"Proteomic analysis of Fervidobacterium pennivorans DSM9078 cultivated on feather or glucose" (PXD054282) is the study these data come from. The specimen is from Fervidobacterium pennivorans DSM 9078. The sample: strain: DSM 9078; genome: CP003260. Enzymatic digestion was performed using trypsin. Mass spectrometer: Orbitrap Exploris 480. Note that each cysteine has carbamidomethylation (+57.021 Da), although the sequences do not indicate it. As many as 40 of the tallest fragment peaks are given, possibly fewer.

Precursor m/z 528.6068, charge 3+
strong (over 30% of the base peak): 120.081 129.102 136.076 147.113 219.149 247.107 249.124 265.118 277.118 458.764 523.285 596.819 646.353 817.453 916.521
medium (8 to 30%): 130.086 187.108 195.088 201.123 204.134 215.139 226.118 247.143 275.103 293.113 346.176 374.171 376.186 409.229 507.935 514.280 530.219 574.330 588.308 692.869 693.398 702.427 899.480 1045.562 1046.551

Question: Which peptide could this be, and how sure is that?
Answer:
- EYVFEVDKNANKK (confidence 0.99)

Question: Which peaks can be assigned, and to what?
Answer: y1 147.113; y5 574.330; y6 702.427; y7 817.453; y7²⁺ 409.229; y8 916.521; y8²⁺ 458.764; y9 1045.562; y9²⁺ 523.285; y10²⁺ 596.819; y11²⁺ 646.353; b2 293.113; y1-H2O 129.102; y1-NH3 130.086; y9-H2O²⁺ 514.280; y10-NH3²⁺ 588.308; b2-H2O 275.103; b3-H2O 374.171; a2 265.118; int VF-CO 219.149; int VF 247.143; int FE-CO 249.124; int FE 277.118; int VFE 376.186; imm(F) 120.081; imm(Y) 136.076